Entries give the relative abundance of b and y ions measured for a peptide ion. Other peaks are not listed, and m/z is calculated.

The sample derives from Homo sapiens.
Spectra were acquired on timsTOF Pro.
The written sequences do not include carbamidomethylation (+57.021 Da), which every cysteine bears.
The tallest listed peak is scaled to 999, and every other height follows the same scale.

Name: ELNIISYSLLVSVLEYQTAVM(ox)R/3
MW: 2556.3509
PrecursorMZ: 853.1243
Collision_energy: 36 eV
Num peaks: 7
470.261 553 b4
593.308 169 y5
721.366 999 y6
884.429 707 y7
920.472 177 b8
1013.472 930 y8
1126.556 438 y9

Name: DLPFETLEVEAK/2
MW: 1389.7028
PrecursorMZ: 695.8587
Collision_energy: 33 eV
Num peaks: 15
218.150 174 y2
229.118 361 b2
326.171 38 b3
347.193 999 y3
446.261 353 y4
575.304 285 y5
602.282 264 b5
688.388 383 y6
703.330 310 b6
789.435 561 y7
816.414 38 b7
918.478 659 y8
945.456 208 b8
1065.546 251 y9
1162.599 374 y10

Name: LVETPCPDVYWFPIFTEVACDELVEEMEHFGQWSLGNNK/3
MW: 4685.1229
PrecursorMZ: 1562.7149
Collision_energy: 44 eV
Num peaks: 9
342.202 866 b3
443.250 974 b4
632.336 891 y6
700.333 999 b6
838.878 608 y14++
912.413 308 b8
1003.496 400 y9
1011.482 258 b9
1507.693 416 b12

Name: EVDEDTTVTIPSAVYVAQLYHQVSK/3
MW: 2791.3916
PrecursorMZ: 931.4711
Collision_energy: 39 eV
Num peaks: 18
461.272 647 y4
473.188 913 b4
588.215 963 b5
598.331 446 y5
689.262 496 b6
761.394 740 y6
790.310 230 b7
845.452 661 y15++
889.379 539 b8
901.994 639 y16++
952.517 992 y17++
990.426 288 b9
1002.052 690 y18++
1002.537 288 y8
1073.574 704 y9
1103.099 575 y20++
1103.510 402 b10
1160.613 999 y21++

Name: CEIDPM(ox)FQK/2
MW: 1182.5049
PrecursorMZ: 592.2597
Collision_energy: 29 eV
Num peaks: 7
290.081 706 b2
403.165 486 b3
518.192 712 b4
666.328 337 y5
781.355 999 y6
894.439 662 y7
1023.482 546 y8

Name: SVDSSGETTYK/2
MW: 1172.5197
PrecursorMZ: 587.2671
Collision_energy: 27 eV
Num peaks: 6
476.199 684 b5
512.271 999 y4
698.336 966 y6
785.368 597 y7
872.400 836 y8
987.427 500 y9

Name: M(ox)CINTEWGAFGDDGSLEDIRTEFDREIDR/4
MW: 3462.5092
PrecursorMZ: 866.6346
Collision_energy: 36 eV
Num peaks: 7
308.073 551 b2
421.157 519 b3
535.200 999 b4
636.248 677 b5
765.291 614 b6
975.979 841 y16++
1008.391 440 b8

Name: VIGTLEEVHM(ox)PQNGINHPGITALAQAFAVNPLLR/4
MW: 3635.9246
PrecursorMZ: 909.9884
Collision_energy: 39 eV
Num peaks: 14
498.340 715 y4
500.801 585 y9++
564.830 999 y10++
612.383 520 y5
711.451 775 y6
742.398 514 b7
761.372 639 b14++
782.488 449 y7
929.557 461 y8
943.465 343 b17++
1000.594 597 y9
1163.086 650 b22++
1255.147 680 b24++
1319.176 207 b25++

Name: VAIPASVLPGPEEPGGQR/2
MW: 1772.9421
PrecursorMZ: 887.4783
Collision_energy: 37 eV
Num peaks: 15
284.197 291 b3
381.250 402 b4
452.287 412 b5
514.273 677 y5
539.319 666 b6
638.387 999 b7
751.471 486 b8
869.411 233 y8
926.433 433 y9
1023.485 835 y10
1136.569 391 y11
1235.638 671 y12
1260.683 233 b13
1322.670 380 y13
1490.760 201 y15

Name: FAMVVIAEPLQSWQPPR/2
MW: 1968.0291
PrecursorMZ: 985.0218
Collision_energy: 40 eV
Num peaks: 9
369.224 456 y3
449.222 679 b4
548.290 695 b5
661.374 999 b6
732.411 543 b7
770.394 743 y6
861.454 431 b8
898.453 408 y7
1308.670 815 y11